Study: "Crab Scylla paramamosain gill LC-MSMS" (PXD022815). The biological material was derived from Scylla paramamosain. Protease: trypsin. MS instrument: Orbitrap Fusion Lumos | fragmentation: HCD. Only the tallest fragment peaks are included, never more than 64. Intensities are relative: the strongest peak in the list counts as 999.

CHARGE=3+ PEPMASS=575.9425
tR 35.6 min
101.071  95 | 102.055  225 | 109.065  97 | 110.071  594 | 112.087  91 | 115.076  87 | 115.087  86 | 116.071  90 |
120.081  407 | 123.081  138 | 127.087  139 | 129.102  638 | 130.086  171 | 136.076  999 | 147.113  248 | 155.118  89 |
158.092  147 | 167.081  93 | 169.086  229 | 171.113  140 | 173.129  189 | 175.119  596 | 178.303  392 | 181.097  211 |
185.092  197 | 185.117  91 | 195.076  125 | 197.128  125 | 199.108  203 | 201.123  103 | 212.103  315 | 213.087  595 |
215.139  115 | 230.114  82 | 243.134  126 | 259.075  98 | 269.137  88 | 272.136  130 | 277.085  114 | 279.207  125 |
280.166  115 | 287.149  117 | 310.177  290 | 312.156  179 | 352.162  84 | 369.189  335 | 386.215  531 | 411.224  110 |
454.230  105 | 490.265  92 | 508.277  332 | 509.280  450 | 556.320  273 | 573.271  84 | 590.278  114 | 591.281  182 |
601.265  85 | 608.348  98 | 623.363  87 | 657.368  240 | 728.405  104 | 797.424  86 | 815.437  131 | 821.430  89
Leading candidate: QTLEM(ox)YESATGIPNR - 0.99
Mods: oxidation on M5 | Molecular formula: C72H116N20O27S | Calculated monoisotopic mass: 1724.8039 Da | Precursor error: +1.0 ppm | Intensity explained: 39% | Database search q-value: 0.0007
Assigned peaks:
* 175.119 = y1
* 386.215 = y3
* 556.320 = y5
* 657.368 = y6
* 728.405 = y7
* 815.437 = y8
* 230.114 = b2
* 158.092 = y1-NH3
* 272.136 = y2-NH3
* 369.189 = y3-NH3
* 797.424 = y8-H2O
* 212.103 = b2-H2O
* 213.087 = b2-NH3
* 454.230 = b4-H2O
* 601.265 = b5-H2O
* 101.071 = a1
* 102.055 = imm E
* 112.087 = imm R-NH3
* 136.076 = imm Y